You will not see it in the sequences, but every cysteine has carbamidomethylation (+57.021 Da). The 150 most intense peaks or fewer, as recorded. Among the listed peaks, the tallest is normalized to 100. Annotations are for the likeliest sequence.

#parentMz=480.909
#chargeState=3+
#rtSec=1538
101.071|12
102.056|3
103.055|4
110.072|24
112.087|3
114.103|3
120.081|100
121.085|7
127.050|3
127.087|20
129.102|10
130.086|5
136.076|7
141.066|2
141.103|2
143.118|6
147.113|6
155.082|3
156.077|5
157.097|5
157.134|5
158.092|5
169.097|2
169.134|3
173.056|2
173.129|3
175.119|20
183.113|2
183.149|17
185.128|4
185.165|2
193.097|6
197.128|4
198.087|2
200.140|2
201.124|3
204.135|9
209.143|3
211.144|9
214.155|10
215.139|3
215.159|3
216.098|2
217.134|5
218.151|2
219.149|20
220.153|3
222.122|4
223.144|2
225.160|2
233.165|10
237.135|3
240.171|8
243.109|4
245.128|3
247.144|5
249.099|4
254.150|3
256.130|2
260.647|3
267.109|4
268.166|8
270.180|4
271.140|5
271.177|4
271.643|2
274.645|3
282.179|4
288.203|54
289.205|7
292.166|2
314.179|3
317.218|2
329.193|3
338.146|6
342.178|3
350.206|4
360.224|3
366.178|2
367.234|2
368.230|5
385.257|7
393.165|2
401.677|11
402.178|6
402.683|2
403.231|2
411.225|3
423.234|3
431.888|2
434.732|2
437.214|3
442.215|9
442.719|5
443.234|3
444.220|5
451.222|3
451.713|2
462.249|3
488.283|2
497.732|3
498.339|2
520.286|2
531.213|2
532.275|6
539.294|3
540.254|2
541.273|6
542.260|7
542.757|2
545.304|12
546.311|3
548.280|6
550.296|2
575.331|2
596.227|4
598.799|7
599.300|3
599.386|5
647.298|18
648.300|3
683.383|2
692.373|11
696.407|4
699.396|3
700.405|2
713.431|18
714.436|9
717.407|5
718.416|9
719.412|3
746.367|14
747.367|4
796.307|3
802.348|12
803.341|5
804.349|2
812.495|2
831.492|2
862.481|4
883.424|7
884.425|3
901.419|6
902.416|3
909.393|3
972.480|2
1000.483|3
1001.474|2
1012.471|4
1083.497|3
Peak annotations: 120.081 imm(F) | 288.203 y2 | 110.072 imm(H) | 175.119 y1 | 647.298 y5 | 746.367 y6 | 442.215 y7²⁺ | 883.424 y7 | 598.799 y10²⁺ | 542.260 y9²⁺ | 121.085 imm(F) 13C | 289.205 y2 13C | 532.275 y4 | 548.280 internal PLAEH | 338.146 internal AEH | 442.719 y7²⁺ 13C | 158.092 y1-NH3 | 217.134 a2 | 747.367 y6 13C | 271.177 y2-NH3 | 282.179 internal PLA | 1012.471 y8 | 411.225 internal PLAE | 112.087 imm(R-NH3) | 884.425 y7 13C | 599.300 y10²⁺ 13C | 1083.497 y9 | 648.300 y5 13C | 497.732 y8-H2O²⁺ | 245.128 b2 | 102.056 imm(E) | 437.214 internal AEHV | 403.231 y3 | 366.178 internal EHV | 431.888 y11³⁺ | 542.757 y9²⁺ 13C
Proposed sequence: FPLAEHVDEDLR [0.99]
Explained intensity: 41%
Cleavages seen: 11 of 11
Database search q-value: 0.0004
Stretches of unproven order: none

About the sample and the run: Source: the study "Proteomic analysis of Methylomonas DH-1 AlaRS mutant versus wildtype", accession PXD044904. Source organism: Methylomonas sp. Experimental condition: strain: DH-1; material: cells; medium: nitrate mineral salts medium with 20% methane. Proteins were proteolysed with trypsin. MS/MS on Q Exactive Plus, fragmentation by HCD.